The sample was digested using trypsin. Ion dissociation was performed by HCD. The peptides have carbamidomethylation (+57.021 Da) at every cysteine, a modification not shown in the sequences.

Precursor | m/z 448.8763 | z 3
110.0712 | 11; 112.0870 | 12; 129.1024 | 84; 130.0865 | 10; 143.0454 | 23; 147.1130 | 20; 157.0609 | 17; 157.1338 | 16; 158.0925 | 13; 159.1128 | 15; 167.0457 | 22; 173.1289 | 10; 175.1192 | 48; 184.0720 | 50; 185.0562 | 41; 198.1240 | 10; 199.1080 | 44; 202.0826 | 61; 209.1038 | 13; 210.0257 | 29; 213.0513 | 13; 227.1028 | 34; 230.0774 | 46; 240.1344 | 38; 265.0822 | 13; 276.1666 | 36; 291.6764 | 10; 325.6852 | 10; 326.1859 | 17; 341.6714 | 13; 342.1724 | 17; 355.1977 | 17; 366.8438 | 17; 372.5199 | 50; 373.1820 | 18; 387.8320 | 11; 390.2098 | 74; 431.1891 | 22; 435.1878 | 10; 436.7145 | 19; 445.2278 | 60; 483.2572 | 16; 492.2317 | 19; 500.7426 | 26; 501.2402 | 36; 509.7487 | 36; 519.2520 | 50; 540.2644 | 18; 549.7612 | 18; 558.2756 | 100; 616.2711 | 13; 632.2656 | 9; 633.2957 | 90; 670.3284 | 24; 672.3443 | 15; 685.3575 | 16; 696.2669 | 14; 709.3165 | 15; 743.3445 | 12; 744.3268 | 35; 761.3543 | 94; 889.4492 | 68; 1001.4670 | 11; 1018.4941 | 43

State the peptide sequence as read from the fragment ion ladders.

The precursor ion at m/z 448.8763 carries charge 3+, so its neutral mass is 1343.607 Da.

y series (read from the C-terminus; start 19.018, water plus a proton):
y1 175.1192: +156.1014 = R
y2 276.1666: +101.0474 = T
y3 390.2098: +114.0432 = N
y4 519.2520: +129.0422 = E
y5 633.2957: +114.0437 = N
y6 761.3543: +128.0586 = Q
y7 889.4492: +128.0949 = K
y8 1018.4941: +129.0449 = E
The whole peptide (MH+) lies 326.12 above the last y ion, matching possibly Y + Y

Reading, N- to C-terminus: [gap 326.12]EKQNENTR (unresolved stretches are given as masses).

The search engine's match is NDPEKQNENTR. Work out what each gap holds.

NDP accounts for the 326.12 gap (calc. 326.123).
Whole peptide: calculated 1343.607 Da, measured 1343.607.

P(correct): 99%
Peak assignments:
R-NH3 immonium: 112.0870
y1-NH3: 158.0925
y1: 175.1192
PE-CO internal: 199.1080
a2: 202.0826
b2-NH3: 213.0513
PE internal: 227.1028
b2: 230.0774
y2: 276.1666
PEK internal: 355.1977
y9^3: 372.5199
y3-NH3: 373.1820
y3: 390.2098
y7-NH3^2: 436.7145
y7^2: 445.2278
PEKQ internal: 483.2572
y8-H2O^2: 500.7426
y4-H2O: 501.2402
y8^2: 509.7487
y4: 519.2520
y9-NH3^2: 549.7612
y9^2: 558.2756
y5-NH3: 616.2711
y5: 633.2957
y6-H2O: 743.3445
y6-NH3: 744.3268
y6: 761.3543
y7: 889.4492
y8-NH3: 1001.4670
y8: 1018.4941